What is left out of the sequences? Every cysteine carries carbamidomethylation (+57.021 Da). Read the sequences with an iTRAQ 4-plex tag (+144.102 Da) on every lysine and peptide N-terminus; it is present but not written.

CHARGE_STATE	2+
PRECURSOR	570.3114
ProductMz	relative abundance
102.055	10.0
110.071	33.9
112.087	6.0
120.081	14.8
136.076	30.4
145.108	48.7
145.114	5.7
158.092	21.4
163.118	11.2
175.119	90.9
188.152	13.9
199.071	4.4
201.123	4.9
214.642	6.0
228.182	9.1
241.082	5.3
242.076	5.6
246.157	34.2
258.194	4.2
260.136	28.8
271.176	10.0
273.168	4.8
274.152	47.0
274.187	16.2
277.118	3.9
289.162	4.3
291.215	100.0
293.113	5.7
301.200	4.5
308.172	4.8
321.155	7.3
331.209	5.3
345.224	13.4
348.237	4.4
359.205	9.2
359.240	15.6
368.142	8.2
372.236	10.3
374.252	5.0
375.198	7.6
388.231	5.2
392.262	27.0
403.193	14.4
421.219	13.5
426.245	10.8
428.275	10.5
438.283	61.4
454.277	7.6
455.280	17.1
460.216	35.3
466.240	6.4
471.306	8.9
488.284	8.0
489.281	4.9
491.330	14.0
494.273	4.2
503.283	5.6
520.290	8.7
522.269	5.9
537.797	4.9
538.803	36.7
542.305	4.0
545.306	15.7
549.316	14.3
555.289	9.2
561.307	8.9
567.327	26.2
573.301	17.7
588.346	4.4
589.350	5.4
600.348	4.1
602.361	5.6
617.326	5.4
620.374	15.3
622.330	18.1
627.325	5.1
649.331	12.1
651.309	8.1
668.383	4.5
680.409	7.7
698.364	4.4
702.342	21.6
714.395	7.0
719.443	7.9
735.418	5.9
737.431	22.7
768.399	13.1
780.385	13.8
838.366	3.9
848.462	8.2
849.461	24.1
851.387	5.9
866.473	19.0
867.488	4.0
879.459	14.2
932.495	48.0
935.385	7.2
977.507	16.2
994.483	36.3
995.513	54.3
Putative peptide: EEGIEFK
Confidence in the match: 0.99
Modified residues: only the fixed ones
Precursor mass error: -2.7 ppm
Explained intensity: 37%
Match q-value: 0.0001
Measured neutral mass: 1138.608 Da
Order not fixed by the main ion series: none
Ions assigned:
y1 291.215
y2 438.283
y3 567.327
y4 680.409
y5 737.431
y6 866.473
b1 274.152
b2 403.193
b3 460.216
b4 573.301
b5 702.342
y1-NH3 274.187
y3-H2O 549.316
y6-H2O 848.462
b4-H2O 555.289
a1 246.157
a2 375.198
a4 545.306
prec-H2O++ 561.307
immonium E 102.055
immonium F 120.081
whole tag 145.108

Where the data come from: The sample was obtained from Mus musculus. The sample: material: sperm; itraq mix: Cmtm4 knockout and wild type. Enzymatic digestion was performed using trypsin. Mass spectrometer used: Q Exactive.